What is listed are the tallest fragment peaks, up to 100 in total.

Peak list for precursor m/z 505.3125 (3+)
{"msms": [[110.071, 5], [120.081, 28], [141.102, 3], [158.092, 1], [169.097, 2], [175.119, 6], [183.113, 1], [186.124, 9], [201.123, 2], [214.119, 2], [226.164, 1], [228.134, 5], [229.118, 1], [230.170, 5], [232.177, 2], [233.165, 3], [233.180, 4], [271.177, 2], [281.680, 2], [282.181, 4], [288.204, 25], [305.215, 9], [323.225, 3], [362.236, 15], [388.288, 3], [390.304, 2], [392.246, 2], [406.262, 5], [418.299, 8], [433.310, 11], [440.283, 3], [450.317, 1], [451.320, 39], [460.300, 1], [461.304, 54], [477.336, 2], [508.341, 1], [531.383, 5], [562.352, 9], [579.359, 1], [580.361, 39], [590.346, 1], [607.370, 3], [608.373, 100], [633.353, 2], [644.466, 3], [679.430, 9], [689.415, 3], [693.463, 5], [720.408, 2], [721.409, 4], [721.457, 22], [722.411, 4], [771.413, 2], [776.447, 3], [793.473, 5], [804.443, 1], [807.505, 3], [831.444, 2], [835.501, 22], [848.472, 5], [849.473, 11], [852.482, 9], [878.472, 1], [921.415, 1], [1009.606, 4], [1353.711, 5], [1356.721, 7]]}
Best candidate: (tmtpro)-GVFINVEK(tmtpro)
Est. probability: 99%
PTMs: a TMTpro tag on the N-terminus and a TMTpro tag on K8
Elemental formula: C58[13C]14H118N12[15N]4O18
Error: -0.3 ppm
Source protein: Exocyst complex component 1 (Exoc1, A0A8I5ZLJ5)
Neutral mass: 1512.916 Da
Residues the ladder does not order: none
Ion assignments:
* 451.32 = y1
* 226.16 = y1²⁺
* 580.36 = y2
* 679.43 = y3
* 793.47 = y4
* 362.24 = b1
* 461.30 = b2
* 608.37 = b3
* 721.46 = b4
* 835.50 = b5
* 562.35 = y2-H2O
* 281.68 = y2-H2O²⁺
* 776.45 = y4-NH3
* 433.31 = a2
* 693.46 = a4
* 807.51 = a5
* 186.12 = int(NV-CO)
* 201.12 = int(VE-CO)
* 214.12 = int(NV)
* 228.13 = int(IN)
* 229.12 = int(VE)
* 120.08 = immonium F
* 305.22 = intact tag

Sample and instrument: The biological material was derived from Rattus norvegicus. Sample details: material: hippocampus; time: aged (70 weeks old at start); tmt mix: ethanol gavage and water gavage rats; fraction: 13. The protein sample was treated with trypsin for digestion. Mass spectrometer used: Q Exactive HF.